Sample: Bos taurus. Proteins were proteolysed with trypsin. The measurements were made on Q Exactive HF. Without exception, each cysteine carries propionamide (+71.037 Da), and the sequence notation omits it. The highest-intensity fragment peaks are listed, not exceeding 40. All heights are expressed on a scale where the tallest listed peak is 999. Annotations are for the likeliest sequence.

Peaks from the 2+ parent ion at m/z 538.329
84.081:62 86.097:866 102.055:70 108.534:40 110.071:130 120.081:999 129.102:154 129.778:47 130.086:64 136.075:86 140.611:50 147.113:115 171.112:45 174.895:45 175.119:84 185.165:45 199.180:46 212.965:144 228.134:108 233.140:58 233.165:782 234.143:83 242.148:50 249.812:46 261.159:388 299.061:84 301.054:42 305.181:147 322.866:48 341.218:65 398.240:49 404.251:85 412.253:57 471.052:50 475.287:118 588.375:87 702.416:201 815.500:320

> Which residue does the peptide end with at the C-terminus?
K (lysine).

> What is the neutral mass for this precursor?
1074.643 Da, from (m/z − 1.00728) × 2.

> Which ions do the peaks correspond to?
84.08 imm(K-NH3), 86.10 imm(L/I), 120.08 imm(F), 129.10 y1-H2O, 130.09 y1-NH3, 147.11 y1, 171.11 internal AV, 228.13 internal LN, 233.17 a2, 234.14 y2, 261.16 b2, 305.18 y3, 341.22 internal LLN, 398.24 internal NLAV, 404.25 y4, 412.25 internal LNLA, 475.29 y5, 588.38 y6, 702.42 y7, 815.50 y8

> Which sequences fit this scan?
FLLNLAVASK, 0.99

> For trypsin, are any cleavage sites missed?
Count: 0.

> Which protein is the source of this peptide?
Long-chain-fatty-acid--CoA ligase (ACSL5, A0AAA9U1A1), residues 406 to 415.